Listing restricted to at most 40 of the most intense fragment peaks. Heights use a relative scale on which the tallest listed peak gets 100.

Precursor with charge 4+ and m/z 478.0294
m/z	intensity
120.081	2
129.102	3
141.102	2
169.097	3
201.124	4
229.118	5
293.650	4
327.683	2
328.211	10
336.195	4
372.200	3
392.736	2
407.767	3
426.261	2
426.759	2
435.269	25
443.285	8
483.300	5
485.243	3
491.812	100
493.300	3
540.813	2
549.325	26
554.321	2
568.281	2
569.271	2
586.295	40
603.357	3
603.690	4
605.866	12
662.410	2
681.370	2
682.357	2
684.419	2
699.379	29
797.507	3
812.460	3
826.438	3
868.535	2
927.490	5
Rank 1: TNRVDILDPALLRSGRL (confidence 0.99)
Modified residues: none
Explained intensity: 85%
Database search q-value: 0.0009
Measured neutral mass: 1908.088 Da
Residues whose order the peaks leave open: N2-R3, V4-D5, L11-L17
Peak annotations: int PA-CO (141.102), int PA (169.097), int DI-CO (201.124), int DI (229.118), b5 2+ (293.650), y9 3+ (328.211), b3 (372.200), y7 2+ (407.767), y8 2+ (443.285), y9-NH3 2+ (483.300), y9 2+ (491.812), y10-NH3 2+ (540.813), y10 2+ (549.325), b5-H2O (568.281), b5-NH3 (569.271), b5 (586.295), y16 3+ (603.357), y16 3+ isotope (603.690), y11 2+ (605.866), y12 2+ (662.410), b6-H2O (681.370), b6-NH3 (682.357), y6-NH3 (684.419), b6 (699.379), y7-NH3 (797.507), b7 (812.460), y8-NH3 (868.535), b8 (927.490)

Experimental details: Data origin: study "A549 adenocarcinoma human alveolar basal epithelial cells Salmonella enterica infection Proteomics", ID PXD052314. Organisms in this study: Escherichia coli and Homo sapiens. Sample conditions: strain: A549; material: cells. No protease was added before measurement. Instrument = Orbitrap Exploris 480; fragmentation = HCD.